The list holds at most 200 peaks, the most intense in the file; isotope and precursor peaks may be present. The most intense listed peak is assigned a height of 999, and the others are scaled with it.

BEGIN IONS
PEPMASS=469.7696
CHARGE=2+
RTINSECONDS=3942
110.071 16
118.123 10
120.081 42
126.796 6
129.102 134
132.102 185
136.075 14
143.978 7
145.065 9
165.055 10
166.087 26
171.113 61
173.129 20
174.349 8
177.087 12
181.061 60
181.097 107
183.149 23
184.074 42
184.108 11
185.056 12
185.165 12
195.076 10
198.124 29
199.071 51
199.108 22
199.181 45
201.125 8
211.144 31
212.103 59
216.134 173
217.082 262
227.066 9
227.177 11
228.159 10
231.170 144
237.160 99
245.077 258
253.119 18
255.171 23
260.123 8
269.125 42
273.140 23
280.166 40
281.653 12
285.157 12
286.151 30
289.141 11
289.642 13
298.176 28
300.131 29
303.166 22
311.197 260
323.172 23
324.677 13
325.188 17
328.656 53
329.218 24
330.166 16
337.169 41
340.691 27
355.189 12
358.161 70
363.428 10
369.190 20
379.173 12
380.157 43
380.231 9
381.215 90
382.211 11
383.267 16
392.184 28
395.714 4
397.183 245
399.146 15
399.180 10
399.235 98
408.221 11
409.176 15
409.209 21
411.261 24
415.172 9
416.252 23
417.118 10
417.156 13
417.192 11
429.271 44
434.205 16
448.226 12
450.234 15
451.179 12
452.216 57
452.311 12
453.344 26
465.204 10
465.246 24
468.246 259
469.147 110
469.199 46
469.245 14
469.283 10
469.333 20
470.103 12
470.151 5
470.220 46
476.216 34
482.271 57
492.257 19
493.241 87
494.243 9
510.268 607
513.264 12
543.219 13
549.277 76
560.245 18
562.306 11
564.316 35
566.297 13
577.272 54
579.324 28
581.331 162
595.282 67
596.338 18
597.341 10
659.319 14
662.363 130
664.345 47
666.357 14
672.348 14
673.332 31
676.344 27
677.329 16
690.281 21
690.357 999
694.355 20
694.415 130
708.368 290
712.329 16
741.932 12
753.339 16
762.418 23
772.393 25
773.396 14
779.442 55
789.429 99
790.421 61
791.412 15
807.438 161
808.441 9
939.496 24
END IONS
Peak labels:
m/z 132.10: y1
m/z 183.15: a2
m/z 211.14: b2
m/z 231.17: y2
m/z 269.13: internal PNG
m/z 280.17: internal PTV-H2O
m/z 298.18: internal PTV
m/z 300.13: internal NGQ
m/z 325.19: b3
m/z 382.21: b4
m/z 397.18: internal PNGQ
m/z 411.26: y4-H2O
m/z 429.27: y4
m/z 482.27: a5
m/z 492.26: b5-H2O
m/z 493.24: b5-NH3
m/z 494.24: b5-NH3 iso1
m/z 510.27: b5
m/z 595.28: internal PNGQPT
m/z 596.34: y6-H2O
m/z 597.34: y6-H2O iso1
m/z 690.36: b7-H2O
m/z 708.37: b7
m/z 779.44: a8
m/z 789.43: b8-H2O
m/z 807.44: b8
m/z 808.44: b8 iso1
Assignment: LPNGQPTVL, 0.98
Mods: none; Calculated monoisotopic mass: 937.5233 Da; Share of listed intensity explained: 42%; Bond coverage: 6 of 8; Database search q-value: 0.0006; Protein: Forkhead box protein P4 (FOXP4, Q8IVH2); Location: 277-285; Taxon: Homo sapiens; Neutral mass: 937.525 Da; Order not fixed by the main ion series: L1-P2, P6-T7

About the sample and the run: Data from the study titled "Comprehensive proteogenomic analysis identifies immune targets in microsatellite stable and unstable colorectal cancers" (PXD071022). Species: Homo sapiens. Experimental condition: material: primary tumor tissue (rectum); clinical group: rectum adenocarcinoma; extract: HLA class I peptides (W6/32 immunoprecipitation). There was no protease digestion in this experiment. Run on Orbitrap Ascend.